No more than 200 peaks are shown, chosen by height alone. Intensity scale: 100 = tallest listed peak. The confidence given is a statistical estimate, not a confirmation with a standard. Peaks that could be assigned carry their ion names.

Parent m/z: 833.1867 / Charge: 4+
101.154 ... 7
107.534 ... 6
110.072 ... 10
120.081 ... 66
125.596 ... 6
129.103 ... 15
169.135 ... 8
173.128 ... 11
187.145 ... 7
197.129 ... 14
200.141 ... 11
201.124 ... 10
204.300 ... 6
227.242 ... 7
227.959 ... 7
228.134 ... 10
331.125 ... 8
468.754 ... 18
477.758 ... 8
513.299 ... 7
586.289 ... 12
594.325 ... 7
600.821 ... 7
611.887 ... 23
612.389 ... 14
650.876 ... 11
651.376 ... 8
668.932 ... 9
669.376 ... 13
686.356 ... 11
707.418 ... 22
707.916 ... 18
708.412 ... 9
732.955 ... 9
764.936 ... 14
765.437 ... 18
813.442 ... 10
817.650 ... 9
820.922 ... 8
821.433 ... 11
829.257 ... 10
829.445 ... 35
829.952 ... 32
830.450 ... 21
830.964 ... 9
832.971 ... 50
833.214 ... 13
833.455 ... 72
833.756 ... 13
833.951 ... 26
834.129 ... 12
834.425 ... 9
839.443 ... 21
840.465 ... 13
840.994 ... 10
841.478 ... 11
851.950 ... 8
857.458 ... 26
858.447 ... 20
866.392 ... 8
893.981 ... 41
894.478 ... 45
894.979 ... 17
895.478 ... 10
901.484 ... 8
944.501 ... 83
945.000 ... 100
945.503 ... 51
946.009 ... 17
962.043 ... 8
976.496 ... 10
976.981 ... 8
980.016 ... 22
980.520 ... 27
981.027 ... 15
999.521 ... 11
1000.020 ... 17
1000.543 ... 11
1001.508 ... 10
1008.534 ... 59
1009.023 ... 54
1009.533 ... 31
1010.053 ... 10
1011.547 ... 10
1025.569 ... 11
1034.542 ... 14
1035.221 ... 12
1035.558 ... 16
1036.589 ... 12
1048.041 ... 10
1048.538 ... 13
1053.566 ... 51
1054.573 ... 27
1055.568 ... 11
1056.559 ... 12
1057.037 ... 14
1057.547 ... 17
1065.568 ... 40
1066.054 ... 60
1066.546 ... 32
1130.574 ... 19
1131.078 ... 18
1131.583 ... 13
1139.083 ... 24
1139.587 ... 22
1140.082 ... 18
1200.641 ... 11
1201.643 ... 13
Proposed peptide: unknown
Neutral mass: 3328.718 Da

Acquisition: Organism: Desulfofundulus sp. TPOSR. Sample details: strain: TPOSR (DSM 110707); genome: GCF_011393055.1; material: cells; treatment: lactate (20 mM) as electron donor; time: mid-exponential phase. Proteolysis: trypsin. Acquired on Orbitrap Exploris 480 with HCD.